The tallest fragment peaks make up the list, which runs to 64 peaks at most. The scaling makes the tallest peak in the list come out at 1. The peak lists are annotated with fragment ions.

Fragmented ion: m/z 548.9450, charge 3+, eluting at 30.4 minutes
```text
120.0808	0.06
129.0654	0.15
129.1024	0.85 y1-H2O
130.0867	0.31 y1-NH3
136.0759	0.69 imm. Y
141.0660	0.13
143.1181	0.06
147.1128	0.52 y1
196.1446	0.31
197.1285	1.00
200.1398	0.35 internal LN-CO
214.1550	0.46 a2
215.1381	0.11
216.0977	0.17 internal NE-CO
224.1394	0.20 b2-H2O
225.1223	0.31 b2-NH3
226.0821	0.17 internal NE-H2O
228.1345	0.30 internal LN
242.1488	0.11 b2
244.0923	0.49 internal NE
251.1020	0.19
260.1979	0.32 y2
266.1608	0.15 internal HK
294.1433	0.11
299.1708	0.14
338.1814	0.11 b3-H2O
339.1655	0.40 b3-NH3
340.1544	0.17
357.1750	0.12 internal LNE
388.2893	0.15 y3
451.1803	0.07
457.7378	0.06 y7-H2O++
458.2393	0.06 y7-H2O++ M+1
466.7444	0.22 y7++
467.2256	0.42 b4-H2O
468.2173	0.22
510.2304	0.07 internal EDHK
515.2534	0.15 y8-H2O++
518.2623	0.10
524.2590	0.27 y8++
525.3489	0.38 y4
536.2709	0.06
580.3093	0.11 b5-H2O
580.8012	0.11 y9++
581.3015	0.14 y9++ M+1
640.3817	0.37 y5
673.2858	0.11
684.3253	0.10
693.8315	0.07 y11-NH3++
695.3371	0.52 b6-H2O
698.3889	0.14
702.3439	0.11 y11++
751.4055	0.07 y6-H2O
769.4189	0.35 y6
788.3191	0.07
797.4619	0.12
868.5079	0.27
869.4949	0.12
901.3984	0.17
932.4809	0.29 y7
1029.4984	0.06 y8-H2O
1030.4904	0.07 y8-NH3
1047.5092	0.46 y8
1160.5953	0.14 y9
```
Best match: QLNEIN[Deamidated]YEDHKLK
ID confidence: 0.99
Close rivals: n/a
Modified residues: deamidation on N6 | Precursor error: -1.4 ppm | Protein match: Complement factor B (CFB, P00751) | Protein positions: 338-350 | Taxon: Homo sapiens | Measured neutral mass: 1643.813 Da | Order taken from the database: Q1-L2, N3-E4

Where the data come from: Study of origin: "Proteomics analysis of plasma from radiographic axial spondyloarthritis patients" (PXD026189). The biological source of the sample is Homo sapiens. Sample conditions: material: depleted plasma; treatment: adalimumab; clinical group: axial spondyloarthritis, responder. Digestion was done with trypsin. The data come from Q Exactive HF.